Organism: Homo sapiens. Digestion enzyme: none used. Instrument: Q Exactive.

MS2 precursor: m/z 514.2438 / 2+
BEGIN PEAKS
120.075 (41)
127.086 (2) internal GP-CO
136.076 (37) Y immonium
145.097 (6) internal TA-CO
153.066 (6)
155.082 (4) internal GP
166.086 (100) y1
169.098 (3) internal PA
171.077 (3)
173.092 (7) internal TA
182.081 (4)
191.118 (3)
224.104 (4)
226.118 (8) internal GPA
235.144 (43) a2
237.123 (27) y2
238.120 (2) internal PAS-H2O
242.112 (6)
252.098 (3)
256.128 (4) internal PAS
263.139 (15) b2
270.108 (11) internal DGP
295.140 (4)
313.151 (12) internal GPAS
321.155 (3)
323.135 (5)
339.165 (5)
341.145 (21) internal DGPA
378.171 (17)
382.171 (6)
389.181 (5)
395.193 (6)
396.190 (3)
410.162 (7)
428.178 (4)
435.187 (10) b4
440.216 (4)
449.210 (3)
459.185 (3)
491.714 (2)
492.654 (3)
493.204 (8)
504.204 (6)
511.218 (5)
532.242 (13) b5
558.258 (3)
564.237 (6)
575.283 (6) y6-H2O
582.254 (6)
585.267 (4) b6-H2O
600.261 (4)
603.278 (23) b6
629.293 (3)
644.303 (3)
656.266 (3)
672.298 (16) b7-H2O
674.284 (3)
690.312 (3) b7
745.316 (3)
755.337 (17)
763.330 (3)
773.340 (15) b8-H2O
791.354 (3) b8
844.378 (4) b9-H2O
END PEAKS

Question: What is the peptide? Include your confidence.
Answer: YVDGPASTAF (confident, 99%)

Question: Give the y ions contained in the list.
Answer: y1 and y2.